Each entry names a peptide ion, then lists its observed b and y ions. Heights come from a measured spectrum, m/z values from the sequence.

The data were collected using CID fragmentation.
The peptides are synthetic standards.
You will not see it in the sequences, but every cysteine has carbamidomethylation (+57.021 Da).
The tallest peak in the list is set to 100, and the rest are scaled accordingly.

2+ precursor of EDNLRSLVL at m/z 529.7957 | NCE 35
231.170 16 y2
245.077 3 b2
344.254 1 y3
359.120 1 b3
407.761 2 y7^2+
414.714 9 b7^2+
431.286 3 y4
464.248 100 b8^2+
472.204 2 b4
587.388 7 y5
628.305 6 b5
700.472 3 y6
715.337 2 b6
814.515 5 y7
828.421 27 b7
927.489 21 b8

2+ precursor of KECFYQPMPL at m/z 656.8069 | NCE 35
229.155 42 y2
360.195 2 y3
418.175 2 b3
428.687 2 b6^2+
457.248 17 y4
477.213 4 b7^2+
542.733 10 b8^2+
565.244 4 b4
585.307 11 y5
591.260 23 b9^2+
728.307 13 b5
748.370 4 y6
856.366 33 b6
895.438 2 y7
953.419 2 b7
1055.469 2 y8
1084.459 100 b8
1184.511 2 y9

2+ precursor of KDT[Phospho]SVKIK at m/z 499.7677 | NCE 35
147.113 27 y1
244.129 43 b2
256.591 6 b4^2+
260.197 26 y2
287.700 4 y5^2+
306.125 9 b5^2+
370.173 10 b6^2+
378.207 28 y6^2+
388.292 28 y3
425.143 30 b3
426.715 13 b7^2+
435.720 15 y7^2+
487.360 22 y4
512.175 13 b4
574.392 83 y5
611.244 100 b5
739.339 40 b6
755.406 66 y6
852.423 81 b7
870.433 41 y7

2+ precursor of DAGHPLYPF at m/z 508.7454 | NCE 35
263.139 67 y2
381.152 2 b4
415.713 1 y7^2+
426.202 29 y3
451.232 1 y8^2+
478.204 1 b5
591.289 6 b6
636.339 2 y5
754.352 100 b7
830.420 3 y7

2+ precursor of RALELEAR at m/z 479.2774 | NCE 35
175.119 10 y1
228.146 2 b2
246.156 92 y2
341.230 2 b3
470.272 35 b4
488.283 12 y4
583.356 8 b5
617.325 2 y5
712.399 100 b6
730.409 5 y6
783.436 11 b7
801.446 10 y7

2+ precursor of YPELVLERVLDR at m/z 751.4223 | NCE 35
261.123 3 b2
290.146 2 y2
390.166 8 b3
403.230 3 y3
450.767 1 y7^2+
500.301 1 y8^2+
500.777 3 b8^2+
502.298 11 y4
503.250 7 b4
550.311 1 b9^2+
556.843 60 y9^2+
602.318 6 b5
621.364 19 y10^2+
658.399 10 y5
664.366 4 b11^2+
669.891 14 y11^2+
715.403 5 b6
787.442 1 y6
844.445 8 b7
900.526 2 y7
999.595 1 y8
1000.546 6 b8
1099.615 4 b9
1212.699 6 b10
1327.726 100 b11

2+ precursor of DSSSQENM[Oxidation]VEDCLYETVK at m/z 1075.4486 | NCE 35
347.229 7 y3
377.130 4 b4
476.271 26 y4
505.189 11 b5
578.763 7 y9^2+
628.297 7 y10^2+
634.231 4 b6
639.335 41 y5
701.815 7 y11^2+
748.274 11 b7
752.419 22 y6
758.837 7 y12^2+
823.358 7 y13^2+
887.387 33 y14^2+
895.310 44 b8
912.450 48 y7
930.903 19 y15^2+
974.419 48 y16^2+
994.378 37 b9
1017.935 15 y17^2+
1027.476 89 y8
1123.421 15 b10
1156.519 100 y9
1238.448 15 b11
1255.588 44 y10
1398.478 7 b12
1402.623 30 y11
1511.562 19 b13
1516.666 48 y12
1645.708 26 y13
1674.626 7 b14
1773.767 4 y14
1803.668 15 b15

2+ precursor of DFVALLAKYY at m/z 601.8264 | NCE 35
182.081 14 y1
263.103 6 b2
345.145 64 y2
362.171 9 b3
421.245 1 y7^2+
429.758 6 b8^2+
433.208 9 b4
470.779 1 y8^2+
473.239 27 y3
511.289 7 b9^2+
544.277 40 y4
546.292 23 b5
657.361 24 y5
659.376 36 b6
730.413 55 b7
770.445 14 y6
841.482 16 y7
858.508 61 b8
940.550 5 y8
1021.572 100 b9

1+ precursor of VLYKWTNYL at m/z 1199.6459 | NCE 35
376.223 4 b3
504.318 11 b4
690.397 35 b5
696.335 5 y5
791.445 24 b6
824.430 26 y6
905.488 33 b7
987.493 31 y7
1068.551 100 b8
1100.578 1 y8

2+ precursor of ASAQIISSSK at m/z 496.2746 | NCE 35
159.076 8 b2
230.114 3 b3
234.145 5 y2
321.177 32 y3
358.172 20 b4
381.721 13 y7^2+
408.209 100 y4
417.240 54 y8^2+
460.756 14 y9^2+
471.256 43 b5
521.293 98 y5
584.340 40 b6
634.377 78 y6
671.372 14 b7
758.404 3 b8
762.436 37 y7
833.473 42 y8
845.436 2 b9
920.505 4 y9

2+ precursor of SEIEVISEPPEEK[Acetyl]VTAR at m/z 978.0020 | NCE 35
459.209 1 b4
558.277 4 b5
616.378 1 y5
671.361 5 b6
745.420 2 y6
758.393 3 b7
813.423 1 y14^2+
869.965 4 y15^2+
887.436 19 b8
934.486 1 y16^2+
1068.568 100 y9
1197.611 7 y10
1210.584 1 b11
1284.643 14 y11
1397.727 5 y12
1496.796 1 y13
1608.800 1 b14